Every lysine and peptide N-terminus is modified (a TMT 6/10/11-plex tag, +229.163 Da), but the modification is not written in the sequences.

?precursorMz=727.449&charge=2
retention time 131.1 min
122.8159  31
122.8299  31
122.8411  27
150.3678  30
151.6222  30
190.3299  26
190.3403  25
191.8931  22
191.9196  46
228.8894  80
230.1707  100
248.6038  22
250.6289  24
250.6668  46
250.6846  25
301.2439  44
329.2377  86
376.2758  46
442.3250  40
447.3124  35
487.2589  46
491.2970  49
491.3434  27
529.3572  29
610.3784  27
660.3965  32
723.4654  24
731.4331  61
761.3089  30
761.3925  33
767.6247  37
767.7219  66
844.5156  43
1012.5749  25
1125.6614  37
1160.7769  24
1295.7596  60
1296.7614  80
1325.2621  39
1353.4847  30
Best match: VLSMALYAK
ID confidence: 0.99
Alternative assignments: none
Modified residues: only the fixed ones
Chemical formula: C62[13C]8H118N12[15N]2O16S
Calculated monoisotopic mass: 1452.8780 Da
Explained intensity: 39%
Cleavages seen: 8 of 8
Measured neutral mass: 1452.883 Da
Termini: one end was not made by the enzyme
Fragment assignments:
- 230.1707: whole tag
- 301.2439: a1
- 329.2377: b1
- 376.2758: y1
- 442.3250: b2
- 447.3124: y2
- 529.3572: b3
- 610.3784: y3
- 660.3965: b4
- 723.4654: y4
- 731.4331: b5
- 844.5156: b6
- 1012.5749: y7
- 1125.6614: y8

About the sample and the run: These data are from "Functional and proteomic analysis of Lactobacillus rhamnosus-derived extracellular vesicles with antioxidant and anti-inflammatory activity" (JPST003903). Derived from Lacticaseibacillus rhamnosus. Sample details: strain: BS-Pro-8 (KCTC 15876BP); material: bacterial vesicles (extracellular vesicles and cell-derived vesicles, pooled); method: TMT 6-plex, nano-LC C18, Orbitrap Exploris 480; tmt channels: extracellular vesicles and cell-derived vesicles. Proteolytic enzyme: trypsin. Fragmentation mode: HCD.